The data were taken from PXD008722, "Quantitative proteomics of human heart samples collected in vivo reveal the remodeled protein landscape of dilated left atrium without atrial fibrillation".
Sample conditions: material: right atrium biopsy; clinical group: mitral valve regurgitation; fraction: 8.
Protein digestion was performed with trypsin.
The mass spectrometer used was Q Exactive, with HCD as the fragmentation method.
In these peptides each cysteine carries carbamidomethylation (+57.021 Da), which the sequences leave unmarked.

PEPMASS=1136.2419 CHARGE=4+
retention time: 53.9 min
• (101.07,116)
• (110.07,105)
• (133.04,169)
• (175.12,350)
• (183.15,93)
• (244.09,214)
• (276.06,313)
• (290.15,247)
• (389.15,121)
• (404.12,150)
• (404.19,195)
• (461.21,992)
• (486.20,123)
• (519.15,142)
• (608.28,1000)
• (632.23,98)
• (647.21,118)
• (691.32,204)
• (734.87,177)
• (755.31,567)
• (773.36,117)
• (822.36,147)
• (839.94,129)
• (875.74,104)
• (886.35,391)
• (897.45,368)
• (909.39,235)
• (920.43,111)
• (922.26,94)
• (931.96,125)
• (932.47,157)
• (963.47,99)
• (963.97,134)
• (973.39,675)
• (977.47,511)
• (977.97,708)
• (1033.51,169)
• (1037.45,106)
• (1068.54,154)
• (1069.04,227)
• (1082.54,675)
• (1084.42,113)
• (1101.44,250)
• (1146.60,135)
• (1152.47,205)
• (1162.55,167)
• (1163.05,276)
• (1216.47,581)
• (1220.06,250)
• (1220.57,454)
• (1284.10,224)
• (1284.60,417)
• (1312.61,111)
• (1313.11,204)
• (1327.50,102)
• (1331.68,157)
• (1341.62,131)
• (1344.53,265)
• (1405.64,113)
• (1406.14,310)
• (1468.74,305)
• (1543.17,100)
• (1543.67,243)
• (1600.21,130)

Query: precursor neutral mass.
By the relation M = (m/z − 1.00728) × 4, M is 4540.938 Da.

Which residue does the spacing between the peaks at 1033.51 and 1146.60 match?
The observed gap, 113.09, agrees with the residue mass of leucine or isoleucine (L/I), 113.08.

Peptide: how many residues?
Its length is 39 residues.

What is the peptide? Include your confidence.
AREGVMEFLLANHPLDCPICDQGGECDLQDQSMM(+15.99)FGNDR
Match confidence: very likely

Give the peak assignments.
608.28: y5
461.21: y4
977.97: b17++ isotope
973.39: y8
1082.54: b19++
1216.47: y10
755.31: y6
977.47: b17++
1220.57: b21++ isotope
1284.60: b22++ isotope
886.35: y7
897.45: b16++
175.12: y1
276.06: internal DC
1406.14: b25++ isotope
1468.74: b13
1163.05: b20++ isotope
1344.53: y11
1101.44: y9
1220.06: b21++
290.15: y2
1543.67: b27++ isotope
909.39: y8-CH4SO
1284.10: b22++
244.09: internal DQ
1152.47: y10-CH4SO
1313.11: b23++ isotope
691.32: y6-CH4SO
404.19: y3
734.87: b13++
1033.51: b9
133.04: imm C(cam)
1162.55: b20++
1331.68: b12
404.12: internal CDQ
822.36: y7-CH4SO
1146.60: b10
839.94: b15++
486.20: internal PLDC
389.15: internal LDC
773.36: b7
101.07: imm Q
1405.64: b25++
1084.42: y9-NH3
920.43: b8
1312.61: b23++
1037.45: y9-CH4SO
110.07: imm H
1327.50: y11-NH3
1543.17: b27++

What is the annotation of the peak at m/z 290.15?
Assignment for m/z 290.15: y2, i.e. the last 2 residues (DR), charge 1+.

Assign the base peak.
Ion: y5. m/z: 608.28. Corresponds to the last 5 residues (FGNDR), charge 1+.